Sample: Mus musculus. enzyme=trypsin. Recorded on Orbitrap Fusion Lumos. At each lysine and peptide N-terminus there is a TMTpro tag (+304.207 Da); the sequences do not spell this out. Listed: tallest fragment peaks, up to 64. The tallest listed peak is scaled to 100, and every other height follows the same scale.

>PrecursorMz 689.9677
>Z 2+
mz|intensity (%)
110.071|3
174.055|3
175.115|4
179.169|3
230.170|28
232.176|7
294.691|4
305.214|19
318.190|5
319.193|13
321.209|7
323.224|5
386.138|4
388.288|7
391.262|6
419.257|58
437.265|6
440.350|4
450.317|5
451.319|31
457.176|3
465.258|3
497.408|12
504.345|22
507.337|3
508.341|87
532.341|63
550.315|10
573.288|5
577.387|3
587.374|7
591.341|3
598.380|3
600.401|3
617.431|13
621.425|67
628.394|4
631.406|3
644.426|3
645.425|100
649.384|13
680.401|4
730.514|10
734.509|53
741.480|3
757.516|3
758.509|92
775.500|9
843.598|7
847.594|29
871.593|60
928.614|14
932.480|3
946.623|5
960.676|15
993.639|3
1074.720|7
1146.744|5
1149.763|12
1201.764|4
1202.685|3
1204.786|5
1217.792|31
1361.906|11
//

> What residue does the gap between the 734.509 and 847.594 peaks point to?
The interval measures 113.085 and matches leucine or isoleucine (L/I), residue mass 113.084.

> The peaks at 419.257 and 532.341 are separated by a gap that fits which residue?
The match is leucine or isoleucine (L/I): gap 113.084, residue mass 113.084.

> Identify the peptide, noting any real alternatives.
1. NLLLLGK | 99%

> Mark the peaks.
305.214: whole tag; 391.262: a1+; 419.257: b1+; 451.319: y1+; 504.345: a2+; 508.341: y2+; 532.341: b2+; 617.431: a3+; 621.425: y3+; 628.394: b3-NH3+; 645.425: b3+; 730.514: a4+; 734.509: y4+; 741.480: b4-NH3+; 758.509: b4+; 843.598: a5+; 847.594: y5+; 871.593: b5+; 928.614: b6+; 960.676: y6+

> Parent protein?
Regulator of microtubule dynamics protein 1 (Rmdn1, Q9DCV4), residues 257 to 263.

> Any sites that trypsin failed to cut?
Missed cleavages: none.

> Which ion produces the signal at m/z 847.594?
The peak at m/z 847.594 is the ion y5+, which here means the last 5 residues (LLLGK), charge 1+.

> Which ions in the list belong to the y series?
y1, y2, y3, y4, y5 and y6.